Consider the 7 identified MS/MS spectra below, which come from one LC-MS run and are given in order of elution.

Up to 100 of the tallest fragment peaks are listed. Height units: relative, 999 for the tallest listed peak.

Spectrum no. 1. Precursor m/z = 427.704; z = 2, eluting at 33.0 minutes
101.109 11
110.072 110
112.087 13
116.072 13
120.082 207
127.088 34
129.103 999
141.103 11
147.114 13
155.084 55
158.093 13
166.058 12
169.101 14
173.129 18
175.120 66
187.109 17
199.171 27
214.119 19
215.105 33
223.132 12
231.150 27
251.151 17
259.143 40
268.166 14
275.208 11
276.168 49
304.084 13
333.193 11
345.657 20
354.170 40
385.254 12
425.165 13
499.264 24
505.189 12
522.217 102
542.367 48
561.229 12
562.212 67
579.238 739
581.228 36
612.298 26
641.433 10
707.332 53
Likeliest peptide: FKGPC(+45.99)TR
Certainty: 99%
Lower-ranked matches: none
Matched intensity: 47%
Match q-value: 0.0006
Order not fixed by the main ion series: none
Explained peaks:
| m/z | ion |
|---|---|
| 175.120 | y1 |
| 425.165 | y3 |
| 522.217 | y4 |
| 707.332 | y6 |
| 354.170 | y6²⁺ |
| 276.168 | b2 |
| 333.193 | b3 |
| 579.238 | b5 |
| 158.093 | y1-NH3 |
| 505.189 | y4-NH3 |
| 345.657 | y6-NH3²⁺ |
| 259.143 | b2-NH3 |
| 561.229 | b5-H2O |
| 562.212 | b5-NH3 |
| 101.109 | immonium K |
| 112.087 | immonium R-NH3 |
| 120.082 | immonium F |

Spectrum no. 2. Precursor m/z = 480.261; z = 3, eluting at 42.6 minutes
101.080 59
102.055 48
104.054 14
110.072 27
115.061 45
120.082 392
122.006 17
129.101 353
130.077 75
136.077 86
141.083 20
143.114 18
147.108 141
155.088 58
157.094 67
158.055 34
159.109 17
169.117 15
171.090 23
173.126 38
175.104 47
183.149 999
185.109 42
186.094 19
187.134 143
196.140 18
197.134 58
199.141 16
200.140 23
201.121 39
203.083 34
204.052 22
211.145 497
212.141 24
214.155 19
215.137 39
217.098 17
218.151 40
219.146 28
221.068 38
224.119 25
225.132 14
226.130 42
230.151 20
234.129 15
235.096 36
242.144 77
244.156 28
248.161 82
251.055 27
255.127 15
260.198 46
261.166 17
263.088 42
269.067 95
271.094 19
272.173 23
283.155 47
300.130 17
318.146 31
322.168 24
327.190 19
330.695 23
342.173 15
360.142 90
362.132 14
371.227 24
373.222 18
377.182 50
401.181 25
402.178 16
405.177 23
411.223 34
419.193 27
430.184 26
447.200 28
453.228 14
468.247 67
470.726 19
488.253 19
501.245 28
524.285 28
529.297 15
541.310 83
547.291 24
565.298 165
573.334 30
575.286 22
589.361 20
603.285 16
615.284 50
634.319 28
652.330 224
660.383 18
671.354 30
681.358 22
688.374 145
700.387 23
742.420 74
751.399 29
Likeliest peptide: LKGGANFVSPGYTK
Certainty: 99%
Lower-ranked matches: none
Matched intensity: 32%
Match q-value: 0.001
Order not fixed by the main ion series: L1-N6, T13-K14
Explained peaks:
| m/z | ion |
|---|---|
| 248.161 | y2 |
| 411.223 | y3 |
| 468.247 | y4 |
| 565.298 | y5 |
| 283.155 | y5²⁺ |
| 652.330 | y6 |
| 751.399 | y7 |
| 541.310 | b6 |
| 688.374 | b7 |
| 129.101 | y1-H2O |
| 230.151 | y2-H2O |
| 547.291 | y5-H2O |
| 634.319 | y6-H2O |
| 524.285 | b6-NH3 |
| 671.354 | b7-NH3 |
| 660.383 | a7 |
| 300.130 | internal GGAN |
| 318.146 | internal PGY |
| 405.177 | internal SPGY |
| 419.193 | internal PGYT |
| 120.082 | immonium F |
| 136.077 | immonium Y |

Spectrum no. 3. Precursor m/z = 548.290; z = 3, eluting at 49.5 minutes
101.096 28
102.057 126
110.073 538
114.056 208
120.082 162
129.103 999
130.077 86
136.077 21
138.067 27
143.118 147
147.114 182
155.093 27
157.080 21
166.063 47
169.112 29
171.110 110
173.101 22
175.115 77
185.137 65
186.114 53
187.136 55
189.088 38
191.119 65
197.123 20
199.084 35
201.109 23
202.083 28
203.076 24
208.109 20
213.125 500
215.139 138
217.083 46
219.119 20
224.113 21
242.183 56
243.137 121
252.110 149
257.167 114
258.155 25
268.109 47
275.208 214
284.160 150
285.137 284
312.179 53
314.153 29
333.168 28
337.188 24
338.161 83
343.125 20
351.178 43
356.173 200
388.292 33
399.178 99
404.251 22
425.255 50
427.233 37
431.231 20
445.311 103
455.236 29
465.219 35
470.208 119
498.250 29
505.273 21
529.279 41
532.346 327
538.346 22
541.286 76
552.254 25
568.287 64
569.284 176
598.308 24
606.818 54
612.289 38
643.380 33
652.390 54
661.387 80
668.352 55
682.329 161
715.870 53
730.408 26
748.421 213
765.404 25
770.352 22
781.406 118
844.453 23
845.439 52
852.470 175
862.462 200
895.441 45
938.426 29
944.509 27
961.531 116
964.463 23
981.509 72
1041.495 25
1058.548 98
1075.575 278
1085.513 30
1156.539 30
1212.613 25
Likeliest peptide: (+42.01)-AVAFHNVNSESGLKK
Certainty: 99%
Lower-ranked matches: none
Matched intensity: 67%
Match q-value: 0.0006
Order not fixed by the main ion series: none
Explained peaks:
| m/z | ion |
|---|---|
| 147.114 | y1 |
| 275.208 | y2 |
| 388.292 | y3 |
| 445.311 | y4 |
| 532.346 | y5 |
| 661.387 | y6 |
| 748.421 | y7 |
| 862.462 | y8 |
| 961.531 | y9 |
| 1075.575 | y10 |
| 1212.613 | y11 |
| 606.818 | y11²⁺ |
| 715.870 | y13²⁺ |
| 765.404 | y14²⁺ |
| 114.056 | b1 |
| 213.125 | b2 |
| 284.160 | b3 |
| 431.231 | b4 |
| 568.287 | b5 |
| 682.329 | b6 |
| 781.406 | b7 |
| 895.441 | b8 |
| 129.103 | y1-H2O |
| 643.380 | y6-H2O |
| 730.408 | y7-H2O |
| 844.453 | y8-H2O |
| 845.439 | y8-NH3 |
| 944.509 | y9-NH3 |
| 1058.548 | y10-NH3 |
| 529.279 | y10-H2O²⁺ |
| 598.308 | y11-NH3²⁺ |
| 964.463 | b9-H2O |
| 189.088 | internal SE-CO |
| 202.083 | internal NS |
| 217.083 | internal SE |
| 224.113 | internal HN-CO |
| 252.110 | internal HN |
| 285.137 | internal FH |
| 351.178 | internal HNV |
| 356.173 | internal AFH |
| 399.178 | internal FHN |
| 455.236 | internal VAFH |
| 465.219 | internal HNVN |
| 110.073 | immonium H |
| 120.082 | immonium F |
Further peaks fit a co-eluting peptide: IEAENLLHR/2 at m/z 547.80, with y2 312.179, y4 538.346, y5 652.390, y7 852.470, y8 981.509

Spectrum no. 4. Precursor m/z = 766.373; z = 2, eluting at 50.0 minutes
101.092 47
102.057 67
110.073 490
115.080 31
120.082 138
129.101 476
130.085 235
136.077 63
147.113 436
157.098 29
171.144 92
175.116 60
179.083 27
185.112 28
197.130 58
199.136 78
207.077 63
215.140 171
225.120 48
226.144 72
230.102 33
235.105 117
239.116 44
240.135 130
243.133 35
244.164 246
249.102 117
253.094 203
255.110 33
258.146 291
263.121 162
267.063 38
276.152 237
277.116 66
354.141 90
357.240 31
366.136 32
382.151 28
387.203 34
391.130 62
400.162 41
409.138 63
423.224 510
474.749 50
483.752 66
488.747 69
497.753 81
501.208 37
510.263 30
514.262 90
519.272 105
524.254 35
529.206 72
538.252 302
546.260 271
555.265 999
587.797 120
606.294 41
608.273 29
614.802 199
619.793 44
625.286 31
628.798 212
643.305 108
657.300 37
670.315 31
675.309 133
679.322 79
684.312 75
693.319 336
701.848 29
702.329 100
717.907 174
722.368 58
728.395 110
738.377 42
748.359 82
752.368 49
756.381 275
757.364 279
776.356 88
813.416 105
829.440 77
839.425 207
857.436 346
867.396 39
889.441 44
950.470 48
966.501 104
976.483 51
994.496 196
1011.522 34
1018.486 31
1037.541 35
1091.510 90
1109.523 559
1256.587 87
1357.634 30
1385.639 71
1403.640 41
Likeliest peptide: ELDRELTHDFEK
Certainty: 99%
Lower-ranked matches: none
Matched intensity: 71%
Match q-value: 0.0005
Order not fixed by the main ion series: none
Explained peaks:
| m/z | ion |
|---|---|
| 147.113 | y1 |
| 276.152 | y2 |
| 423.224 | y3 |
| 538.252 | y4 |
| 675.309 | y5 |
| 776.356 | y6 |
| 889.441 | y7 |
| 1018.486 | y8 |
| 587.797 | y9²⁺ |
| 701.848 | y11²⁺ |
| 243.133 | b2 |
| 514.262 | b4 |
| 643.305 | b5 |
| 857.436 | b7 |
| 994.496 | b8 |
| 497.753 | b8²⁺ |
| 1109.523 | b9 |
| 555.265 | b9²⁺ |
| 1256.587 | b10 |
| 628.798 | b10²⁺ |
| 1385.639 | b11 |
| 693.319 | b11²⁺ |
| 129.101 | y1-H2O |
| 130.085 | y1-NH3 |
| 258.146 | y2-H2O |
| 657.300 | y5-H2O |
| 738.377 | b6-H2O |
| 839.425 | b7-H2O |
| 976.483 | b8-H2O |
| 488.747 | b8-H2O²⁺ |
| 1091.510 | b9-H2O |
| 546.260 | b9-H2O²⁺ |
| 619.793 | b10-H2O²⁺ |
| 684.312 | b11-H2O²⁺ |
| 102.057 | a1 |
| 215.140 | a2 |
| 829.440 | a7 |
| 966.501 | a8 |
| 1357.634 | a11 |
| 757.364 | precursor-H2O²⁺ |
| 239.116 | internal TH |
| 253.094 | internal HD |
| 277.116 | internal FE |
| 354.141 | internal THD |
| 400.162 | internal HDF |
| 501.208 | internal THDF |
| 529.206 | internal HDFE |
| 110.073 | immonium H |
| 120.082 | immonium F |

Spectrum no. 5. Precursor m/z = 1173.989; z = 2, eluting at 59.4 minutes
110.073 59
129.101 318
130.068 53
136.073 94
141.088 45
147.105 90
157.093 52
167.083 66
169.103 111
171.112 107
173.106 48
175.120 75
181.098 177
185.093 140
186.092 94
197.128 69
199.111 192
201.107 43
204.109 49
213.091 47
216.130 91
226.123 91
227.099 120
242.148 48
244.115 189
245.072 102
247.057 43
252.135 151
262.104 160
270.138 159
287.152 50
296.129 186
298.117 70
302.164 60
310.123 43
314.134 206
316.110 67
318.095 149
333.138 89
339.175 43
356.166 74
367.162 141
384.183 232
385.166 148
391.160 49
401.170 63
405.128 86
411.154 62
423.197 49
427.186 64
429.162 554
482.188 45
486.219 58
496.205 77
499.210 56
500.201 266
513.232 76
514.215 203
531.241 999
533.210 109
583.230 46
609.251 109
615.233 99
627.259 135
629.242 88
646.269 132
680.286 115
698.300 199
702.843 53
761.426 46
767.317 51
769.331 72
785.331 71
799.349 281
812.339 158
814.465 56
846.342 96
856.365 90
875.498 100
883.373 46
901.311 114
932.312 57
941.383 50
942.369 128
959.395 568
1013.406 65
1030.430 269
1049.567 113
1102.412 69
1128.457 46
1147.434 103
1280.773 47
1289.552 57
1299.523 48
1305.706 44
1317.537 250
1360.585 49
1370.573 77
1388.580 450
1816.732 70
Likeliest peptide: KSPC(+45.99)APSEGEDGIAPSEDPTANE
Certainty: 90%
Lower-ranked matches: none
Matched intensity: 48%
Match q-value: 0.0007
Protein match: cAMP-regulated phosphoprotein 19-related protein (KY290_002318, A0ABQ7WQ84)
Order not fixed by the main ion series: K1-S2, P3-E8, G9-D11, G12-I13, P15-E17, P19-T20, N22-E23
Explained peaks:
| m/z | ion |
|---|---|
| 262.104 | y2 |
| 333.138 | y3 |
| 531.241 | y5 |
| 646.269 | y6 |
| 959.395 | y9 |
| 1030.430 | y10 |
| 216.130 | b2 |
| 846.342 | b8 |
| 1147.434 | b11 |
| 1317.537 | b13 |
| 1388.580 | b14 |
| 1816.732 | b18 |
| 316.110 | y3-NH3 |
| 513.232 | y5-H2O |
| 514.215 | y5-NH3 |
| 629.242 | y6-NH3 |
| 941.383 | y9-H2O |
| 942.369 | y9-NH3 |
| 1013.406 | y10-NH3 |
| 199.111 | b2-NH3 |
| 1299.523 | b13-H2O |
| 1370.573 | b14-H2O |
| 1289.552 | a13 |
| 1360.585 | a14 |
| 242.148 | internal GIA |
| 314.134 | internal PSE |
| 318.095 | internal PC(+45.99)A |
| 405.128 | internal SPC(+45.99)A |
| 429.162 | internal PSED |
| 500.201 | internal PSEGE |
| 627.259 | internal PSEDPT |

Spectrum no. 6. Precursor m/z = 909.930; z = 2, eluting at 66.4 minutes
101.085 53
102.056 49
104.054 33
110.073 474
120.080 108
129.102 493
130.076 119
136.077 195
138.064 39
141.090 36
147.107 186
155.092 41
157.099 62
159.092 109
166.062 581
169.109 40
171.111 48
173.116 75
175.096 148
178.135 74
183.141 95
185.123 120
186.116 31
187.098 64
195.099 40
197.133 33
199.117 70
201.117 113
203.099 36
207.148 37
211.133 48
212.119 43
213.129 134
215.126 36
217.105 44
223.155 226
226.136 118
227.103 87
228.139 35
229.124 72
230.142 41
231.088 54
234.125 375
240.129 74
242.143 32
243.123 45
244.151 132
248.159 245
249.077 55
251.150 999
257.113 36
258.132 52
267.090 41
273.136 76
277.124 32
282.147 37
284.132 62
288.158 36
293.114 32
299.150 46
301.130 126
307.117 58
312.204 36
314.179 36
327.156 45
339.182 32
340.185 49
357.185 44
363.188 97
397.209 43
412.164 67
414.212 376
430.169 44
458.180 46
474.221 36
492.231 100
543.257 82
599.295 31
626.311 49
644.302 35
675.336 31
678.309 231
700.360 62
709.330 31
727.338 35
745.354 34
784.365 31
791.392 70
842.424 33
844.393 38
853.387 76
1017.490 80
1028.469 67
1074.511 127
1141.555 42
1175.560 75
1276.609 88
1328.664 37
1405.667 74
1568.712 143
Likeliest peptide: IHYETTGPEIWEDTK
Certainty: 99%
Lower-ranked matches: none
Matched intensity: 53%
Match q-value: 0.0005
Order not fixed by the main ion series: P8-E9, T14-K15
Explained peaks:
| m/z | ion |
|---|---|
| 248.159 | y2 |
| 363.188 | y3 |
| 492.231 | y4 |
| 678.309 | y5 |
| 791.392 | y6 |
| 1017.490 | y8 |
| 1074.511 | y9 |
| 1175.560 | y10 |
| 1276.609 | y11 |
| 1568.712 | y13 |
| 853.387 | y14²⁺ |
| 251.150 | b2 |
| 414.212 | b3 |
| 543.257 | b4 |
| 644.302 | b5 |
| 745.354 | b6 |
| 1028.469 | b9 |
| 1141.555 | b10 |
| 129.102 | y1-H2O |
| 474.221 | y4-H2O |
| 844.393 | y14-H2O²⁺ |
| 727.338 | b6-H2O |
| 784.365 | b7-H2O |
| 223.155 | a2 |
| 227.103 | internal PE |
| 273.136 | internal HY-CO |
| 293.114 | internal YE |
| 301.130 | internal HY |
| 340.185 | internal PEI |
| 397.209 | internal GPEI |
| 412.164 | internal HYE-H2O |
| 430.169 | internal HYE |
| 102.056 | immonium E |
| 110.073 | immonium H |
| 136.077 | immonium Y |
| 159.092 | immonium W |

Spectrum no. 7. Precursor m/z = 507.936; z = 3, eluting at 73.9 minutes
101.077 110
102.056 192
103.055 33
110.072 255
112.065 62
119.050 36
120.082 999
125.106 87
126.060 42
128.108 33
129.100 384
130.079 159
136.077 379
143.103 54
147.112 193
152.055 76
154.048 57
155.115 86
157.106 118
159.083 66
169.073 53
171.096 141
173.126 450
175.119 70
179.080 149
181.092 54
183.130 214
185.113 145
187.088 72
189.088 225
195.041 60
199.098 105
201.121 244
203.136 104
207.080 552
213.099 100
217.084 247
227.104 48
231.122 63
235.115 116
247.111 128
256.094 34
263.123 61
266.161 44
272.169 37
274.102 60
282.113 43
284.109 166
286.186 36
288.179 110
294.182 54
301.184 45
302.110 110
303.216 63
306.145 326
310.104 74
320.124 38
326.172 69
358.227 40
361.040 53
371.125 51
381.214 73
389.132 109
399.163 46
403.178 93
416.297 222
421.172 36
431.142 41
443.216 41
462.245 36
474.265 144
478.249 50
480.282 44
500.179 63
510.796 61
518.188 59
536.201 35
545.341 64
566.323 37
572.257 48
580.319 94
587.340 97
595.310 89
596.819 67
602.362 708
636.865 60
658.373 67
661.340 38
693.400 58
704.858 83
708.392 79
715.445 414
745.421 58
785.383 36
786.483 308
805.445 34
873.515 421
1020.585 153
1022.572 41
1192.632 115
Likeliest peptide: LSEGDSFKLLEQR
Certainty: 95%
Lower-ranked matches: none
Matched intensity: 24%
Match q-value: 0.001
Protein match: NRC1 (KY290_020872, A0ABQ7UZX1)
Order not fixed by the main ion series: G4-D5, S6-F7, K8-Q12
Explained peaks:
| m/z | ion |
|---|---|
| 175.119 | y1 |
| 786.483 | y6 |
| 1020.585 | y8 |
| 510.796 | y8²⁺ |
| 1192.632 | y10 |
| 596.819 | y10²⁺ |
| 661.340 | y11²⁺ |
| 704.858 | y12²⁺ |
| 201.121 | b2 |
| 173.126 | a2 |
| 256.094 | internal SEG-H2O |
| 274.102 | internal SEG |
| 389.132 | internal SEGD |
| 102.056 | immonium E |
| 120.082 | immonium F |

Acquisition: Derived from Solanum tuberosum. Lyophilized tuber tissue solubilized in ammonium bicarbonate/SDS, acetone precipitated, Lys-C and trypsin digested; nanoACQUITY BEH C18 nano-LC (5-35% acetonitrile, 180 min) coupled to Q Exactive, data-dependent MS/MS. Sample conditions: material: tuber tissue. The digestion used trypsin. What were the spectra measured on? Q Exactive.